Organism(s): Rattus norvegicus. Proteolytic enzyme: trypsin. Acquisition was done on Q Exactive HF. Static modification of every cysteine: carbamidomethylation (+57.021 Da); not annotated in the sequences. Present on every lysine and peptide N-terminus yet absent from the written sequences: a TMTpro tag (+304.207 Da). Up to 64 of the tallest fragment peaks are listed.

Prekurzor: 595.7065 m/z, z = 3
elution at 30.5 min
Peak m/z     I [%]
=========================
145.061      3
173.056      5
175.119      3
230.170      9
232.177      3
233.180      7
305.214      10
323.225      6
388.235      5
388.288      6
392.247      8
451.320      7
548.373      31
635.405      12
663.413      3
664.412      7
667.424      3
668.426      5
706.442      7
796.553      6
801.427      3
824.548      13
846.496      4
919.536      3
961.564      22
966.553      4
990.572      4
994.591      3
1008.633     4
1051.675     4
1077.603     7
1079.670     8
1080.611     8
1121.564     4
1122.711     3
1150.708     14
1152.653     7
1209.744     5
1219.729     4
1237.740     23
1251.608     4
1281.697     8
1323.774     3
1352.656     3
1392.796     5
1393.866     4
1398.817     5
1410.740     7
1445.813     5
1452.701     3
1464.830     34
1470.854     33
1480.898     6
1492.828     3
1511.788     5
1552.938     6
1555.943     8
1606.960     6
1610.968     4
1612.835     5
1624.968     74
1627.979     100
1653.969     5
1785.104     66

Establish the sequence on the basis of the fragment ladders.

The precursor at m/z 595.7065 with charge 3+ has a neutral mass of 1784.098 Da.

From a start of water plus a proton (19.018), the y ions read from the C-terminal end:
y1 451.320: +432.302 = K(+304.21)
y2 548.373: +97.053 = P
y3 635.405: +87.032 = S
y4 706.442: +71.037 = A
y ion 961.564: +255.122 = a gap, left open
y ion 1393.866: +432.302 = K(+304.21)
Whole peptide (MH+) minus the last y ion: 391.24 = S with the terminal +304.21

b ladder as read from the N-terminus, with a proton (1.007) as the base:
b1 392.247: +391.240 = S with the terminal +304.21
b2 824.548: +432.301 = K(+304.21)
b4 1008.633: +184.085 = a gap that fits P + S (order open)
b5 1079.670: +71.037 = A
b6 1150.708: +71.038 = A
b7 1237.740: +87.032 = S
Interval from the last b ion to the full peptide (MH+ less H2O): 529.35 = a gap that fits K(+304.21) + P (order open)

Partial sequence: SK(184.085 Da)AASPK.

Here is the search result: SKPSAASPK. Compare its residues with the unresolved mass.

184.085 = PS (calculated 184.085)
The peptide's calculated mass is 1784.098 Da.

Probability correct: 0.99
Ion assignments: y1 (451.320), y2 (548.373), y3 (635.405), y4 (706.442), y7 (961.564), y8 (1393.866), b1 (392.247), b2 (824.548), b4 (1008.633), b5 (1079.670), b6 (1150.708), b7 (1237.740), y6-18 (846.496), b7-18 (1219.729), a2 (796.553), a5 (1051.675), a6 (1122.711), a7 (1209.744), prec (1785.104), cleaved tag (305.214)